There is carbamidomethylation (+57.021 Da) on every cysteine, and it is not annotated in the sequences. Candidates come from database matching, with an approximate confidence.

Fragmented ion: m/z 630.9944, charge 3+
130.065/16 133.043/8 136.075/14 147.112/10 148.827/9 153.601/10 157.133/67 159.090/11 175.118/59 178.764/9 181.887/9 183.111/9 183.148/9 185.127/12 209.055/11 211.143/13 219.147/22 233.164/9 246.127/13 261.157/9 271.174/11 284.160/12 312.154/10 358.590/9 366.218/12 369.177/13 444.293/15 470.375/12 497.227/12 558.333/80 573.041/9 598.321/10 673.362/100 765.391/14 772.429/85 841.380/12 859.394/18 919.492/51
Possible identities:
1) AIGDQLTCLFVDNGVLR (firm)
Modified residues: only the fixed ones; Calculated mass: 1889.9669 Da; Mass error: -2.9 ppm; Intensity explained: 67%; Cleavages seen: 9 of 16; Neutral mass: 1889.961 Da
Peak identities:
133.043	immonium C(cam)
157.133	a2
175.118	y1
185.127	b2
233.164	LF-CO internal
261.157	LF internal
271.174	y2-NH3
444.293	y4
558.333	y5
598.321	b6
673.362	y6
772.429	y7
841.380	b8-H2O
859.394	b8
919.492	y8

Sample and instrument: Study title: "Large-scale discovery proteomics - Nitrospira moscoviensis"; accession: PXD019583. The biological source of the sample is Nitrospira moscoviensis. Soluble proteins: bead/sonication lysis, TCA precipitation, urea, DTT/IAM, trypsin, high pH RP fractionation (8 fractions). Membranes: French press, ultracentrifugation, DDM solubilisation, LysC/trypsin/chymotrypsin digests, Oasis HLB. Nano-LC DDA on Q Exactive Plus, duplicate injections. Sample details: run type: fraction series; strain: M-1; genome: NZ_CP011801.1; material: cells; medium: NOB mineral salts medium with nitrite; setting: membrane bioreactor, steady state; extract: soluble protein fraction, high pH reversed-phase fractionated; fraction: high pH fraction 7. Protease: trypsin.